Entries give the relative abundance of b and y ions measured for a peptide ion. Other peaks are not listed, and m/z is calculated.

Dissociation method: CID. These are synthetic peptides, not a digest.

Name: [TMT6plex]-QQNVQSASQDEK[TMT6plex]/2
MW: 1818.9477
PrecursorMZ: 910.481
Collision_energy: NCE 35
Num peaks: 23
358.229 8 b1
376.276 23 y1
453.740 2 y6^2+
486.287 22 b2
505.318 100 y2
600.330 30 b3
620.345 15 y3
699.399 45 b4
731.870 3 y11^2+
748.404 16 y4
827.457 49 b5
835.436 32 y5
914.489 10 b6
985.526 17 b7
993.505 52 y7
1072.558 12 b8
1121.564 33 y8
1200.617 14 b9
1220.632 20 y9
1315.644 96 b10
1334.675 16 y10
1444.687 28 b11
1462.734 22 y11

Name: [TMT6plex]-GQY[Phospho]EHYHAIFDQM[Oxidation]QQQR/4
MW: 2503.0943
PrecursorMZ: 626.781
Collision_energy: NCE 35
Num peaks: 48
216.122 1 y3^2+
280.151 2 y4^2+
287.192 1 b1
303.178 17 y2
353.669 7 y5^2+
408.839 14 b7^3+
415.250 2 b2
417.698 10 y6^2+
431.236 29 y3
432.518 9 b8^3+
462.694 4 b5^2+
470.213 12 b9^3+
473.226 2 y11^3+
475.211 10 y7^2+
519.236 13 b10^3+
527.581 2 y12^3+
544.226 5 b6^2+
548.746 10 y8^2+
557.578 33 b11^3+
559.295 50 y4
573.267 5 y13^3+
600.264 97 b12^3+
605.288 31 y9^2+
612.755 22 b7^2+
616.281 11 y14^3+
640.806 1 y10^2+
648.274 21 b8^2+
649.276 100 b13^3+
691.962 40 b14^3+
697.291 6 y15^3+
704.816 62 b9^2+
706.330 37 y5
709.336 2 y11^2+
734.649 60 b15^3+
777.335 40 b16^3+
778.350 39 b10^2+
787.323 5 b4
790.867 1 y12^2+
834.389 5 y6
835.864 70 b11^2+
859.397 2 y13^2+
899.893 51 b12^2+
924.381 2 b5
949.416 5 y7
973.411 14 b13^2+
1037.440 2 b14^2+
1087.445 1 b6
1096.484 2 y8

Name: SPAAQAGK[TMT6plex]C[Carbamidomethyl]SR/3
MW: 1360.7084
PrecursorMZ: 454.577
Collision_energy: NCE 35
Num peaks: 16
175.119 2 y1
185.092 8 b2
256.129 11 b3
262.151 1 y2
327.166 12 b4
390.223 5 y4^2+
418.734 36 y5^2+
422.182 8 y3
470.774 3 b8^2+
518.282 58 y7^2+
526.262 6 b6
550.790 3 b9^2+
553.801 67 y8^2+
589.319 100 y9^2+
594.306 4 b10^2+
637.845 5 y10^2+

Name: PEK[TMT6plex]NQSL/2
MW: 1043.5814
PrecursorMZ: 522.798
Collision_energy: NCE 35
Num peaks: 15
219.134 4 y2
227.103 17 b2
347.193 5 y3
349.705 38 b4^2+
409.750 1 y5^2+
413.735 100 b5^2+
457.251 85 b6^2+
461.235 9 y4
474.272 9 y6^2+
584.361 62 b3
698.403 35 b4
818.493 46 y5
826.462 7 b5
913.494 1 b6
947.536 8 y6

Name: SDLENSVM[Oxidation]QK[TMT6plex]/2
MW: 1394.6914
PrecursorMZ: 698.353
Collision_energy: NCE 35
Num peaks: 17
316.150 6 b3
376.276 43 y1
445.193 14 b4
476.260 12 y6^2+
504.334 48 y2
540.781 12 y7^2+
559.236 17 b5
597.323 27 y8^2+
646.268 41 b6
651.370 100 y3
745.336 14 b7
750.438 29 y4
837.470 40 y5
892.372 15 b8
951.513 40 y6
1020.430 15 b9
1080.556 2 y7

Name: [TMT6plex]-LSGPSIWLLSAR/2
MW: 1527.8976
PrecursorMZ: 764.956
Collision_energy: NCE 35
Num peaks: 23
246.156 1 y2
333.188 5 y3
343.254 32 b1
429.763 5 y7^2+
430.286 25 b2
446.272 7 y4
473.279 1 y8^2+
487.308 17 b3
559.356 8 y5
584.361 2 b4
671.393 16 b5
745.436 20 y6
784.477 54 b6
858.520 7 y7
945.552 4 y8
970.556 36 b7
1042.604 32 y9
1083.640 30 b8
1099.626 43 y10
1186.658 100 y11
1196.724 18 b9
1283.756 7 b10
1354.793 8 b11

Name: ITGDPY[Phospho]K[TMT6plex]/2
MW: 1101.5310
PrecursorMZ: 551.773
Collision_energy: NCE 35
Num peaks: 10
215.139 10 b2
376.276 10 y1
387.187 45 b4
416.196 13 y4^2+
444.707 23 y5^2+
495.231 23 y6^2+
619.305 6 y2
716.358 100 y3
831.385 10 y4
888.407 13 y5

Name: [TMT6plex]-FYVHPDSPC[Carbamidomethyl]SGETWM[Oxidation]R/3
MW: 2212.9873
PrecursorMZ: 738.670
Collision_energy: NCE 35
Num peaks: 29
377.239 5 b1
388.718 10 b4^2+
494.758 34 b6^2+
508.234 5 y3
521.708 2 y8^2+
538.274 29 b7^2+
540.302 12 b2
570.234 20 y9^2+
586.801 2 b8^2+
609.281 10 y4
613.750 7 y10^2+
639.370 46 b3
666.816 5 b9^2+
710.332 24 b10^2+
719.790 59 y12^2+
776.429 100 b4
788.319 2 y13^2+
795.345 7 y6
803.364 15 b12^2+
853.888 2 b13^2+
882.377 12 y7
919.385 2 y15^2+
988.509 7 b6
1020.445 7 b15^2+
1042.408 7 y8
1075.541 17 b7
1139.461 24 y9
1226.493 15 y10
1438.573 5 y12